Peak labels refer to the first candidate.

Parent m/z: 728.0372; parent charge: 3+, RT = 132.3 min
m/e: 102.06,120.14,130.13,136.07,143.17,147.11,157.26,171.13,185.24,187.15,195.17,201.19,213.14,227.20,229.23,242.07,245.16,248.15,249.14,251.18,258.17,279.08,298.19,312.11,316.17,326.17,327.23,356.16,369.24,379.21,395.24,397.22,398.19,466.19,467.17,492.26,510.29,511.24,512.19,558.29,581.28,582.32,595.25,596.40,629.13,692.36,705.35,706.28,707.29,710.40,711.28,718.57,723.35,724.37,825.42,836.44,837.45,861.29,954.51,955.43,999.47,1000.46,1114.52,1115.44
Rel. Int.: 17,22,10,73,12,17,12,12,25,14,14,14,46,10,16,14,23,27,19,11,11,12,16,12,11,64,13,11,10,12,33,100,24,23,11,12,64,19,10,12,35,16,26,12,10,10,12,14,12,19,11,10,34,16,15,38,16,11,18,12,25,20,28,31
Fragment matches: 147.11 y1 | 248.15 y2 | 395.24 y3 | 466.19 y4 | 595.25 y5 | 298.19 y5++ | 723.35 y6 | 836.44 y7 | 999.47 y8 | 1114.52 y9 | 705.35 y6-H2O | 706.28 y6-NH3 | 120.14 imm. F | 136.07 imm. Y | 596.40 y5 iso1 | 724.37 y6 iso1 | 837.45 y7 iso1 | 1000.46 y8 iso1
Proposed sequence: (carb)-LGLALAEDEIDYLQEAFTK
Assignment confidence: more likely than not, 75%
Competing matches: anything else - less likely, 25%

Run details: The analysed material came from Salmonella phage SPN3US. Proteins were proteolysed with trypsin. Instrument used: Orbitrap Fusion Lumos. Fragment tolerance: 0.5 m/z.